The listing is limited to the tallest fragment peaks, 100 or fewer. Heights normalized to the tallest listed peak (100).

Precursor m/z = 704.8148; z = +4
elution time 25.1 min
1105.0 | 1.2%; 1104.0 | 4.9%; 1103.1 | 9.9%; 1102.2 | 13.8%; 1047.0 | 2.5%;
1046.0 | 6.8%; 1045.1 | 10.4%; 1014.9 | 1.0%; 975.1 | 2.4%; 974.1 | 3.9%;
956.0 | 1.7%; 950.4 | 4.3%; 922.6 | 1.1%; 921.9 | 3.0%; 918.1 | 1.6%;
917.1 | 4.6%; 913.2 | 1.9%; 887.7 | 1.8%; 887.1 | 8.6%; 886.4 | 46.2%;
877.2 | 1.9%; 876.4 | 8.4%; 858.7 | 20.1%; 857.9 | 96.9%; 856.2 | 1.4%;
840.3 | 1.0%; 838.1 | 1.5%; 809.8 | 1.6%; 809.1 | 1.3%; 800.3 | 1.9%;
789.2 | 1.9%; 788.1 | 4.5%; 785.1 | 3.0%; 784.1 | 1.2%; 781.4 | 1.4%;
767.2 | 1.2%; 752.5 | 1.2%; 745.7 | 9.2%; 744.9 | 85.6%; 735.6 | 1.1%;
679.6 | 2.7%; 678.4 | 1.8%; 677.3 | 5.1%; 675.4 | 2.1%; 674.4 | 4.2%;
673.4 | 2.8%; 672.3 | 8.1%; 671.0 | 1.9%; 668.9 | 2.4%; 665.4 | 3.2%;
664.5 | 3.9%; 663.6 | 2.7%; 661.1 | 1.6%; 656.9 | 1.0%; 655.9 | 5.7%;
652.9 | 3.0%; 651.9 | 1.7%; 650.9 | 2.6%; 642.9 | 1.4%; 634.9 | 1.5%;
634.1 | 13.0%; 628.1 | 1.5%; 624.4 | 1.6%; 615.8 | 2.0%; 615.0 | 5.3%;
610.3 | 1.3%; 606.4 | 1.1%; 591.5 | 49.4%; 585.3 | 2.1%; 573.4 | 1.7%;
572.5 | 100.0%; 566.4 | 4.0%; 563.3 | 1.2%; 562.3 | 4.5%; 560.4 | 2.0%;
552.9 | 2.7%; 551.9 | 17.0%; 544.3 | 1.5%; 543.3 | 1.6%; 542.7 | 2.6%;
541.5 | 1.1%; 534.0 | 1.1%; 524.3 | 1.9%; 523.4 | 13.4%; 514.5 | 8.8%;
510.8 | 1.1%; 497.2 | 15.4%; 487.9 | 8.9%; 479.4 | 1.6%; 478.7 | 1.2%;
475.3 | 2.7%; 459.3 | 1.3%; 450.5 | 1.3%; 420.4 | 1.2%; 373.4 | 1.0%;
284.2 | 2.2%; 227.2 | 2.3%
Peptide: [+42.0106]-M[+15.9949]ERSPEEGAGPEPSGQSPATDSTRER
Probability correct: 99%
Lower-ranked matches: n/a
Modifications: acetylation on the N-terminus and oxidation on M1; Precursor error: -0.5 ppm; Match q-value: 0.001; Source protein: Extended synaptotagmin-1 (Esyt1, Q9Z1X1); Order taken from the database: E2-E6, P11-E12, P13-G15, Q16-R26
Peaks accounted for:
mz,ion
572.5,y16 3+
857.9,y16 2+
744.9,y14 2+
591.5,y17 3+
886.4,y17 2+
551.9,b10 2+
497.2,y14 3+
1102.2,b10
523.4,b9 2+
634.1,y19 3+
1045.1,b9
1103.1,b10 iso1
487.9,b8 2+
876.4,y25 3+
1046.0,b9 iso1
917.1,b7
788.1,b6
950.4,y19 2+
664.5,b12 2+
974.1,b8
785.1,b15 2+
921.9,y18 2+
975.1,b8 iso1
789.2,b6 iso1
918.1,b7 iso1

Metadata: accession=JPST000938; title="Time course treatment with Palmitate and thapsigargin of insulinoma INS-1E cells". Sample: Rattus rattus. The sample: material: INS-1E insulinoma cells; strain: INS-1E. Protease for the digest: trypsin. Acquisition: CID on LTQ Orbitrap Velos. Expect fragment mass errors of up to 0.5 m/z.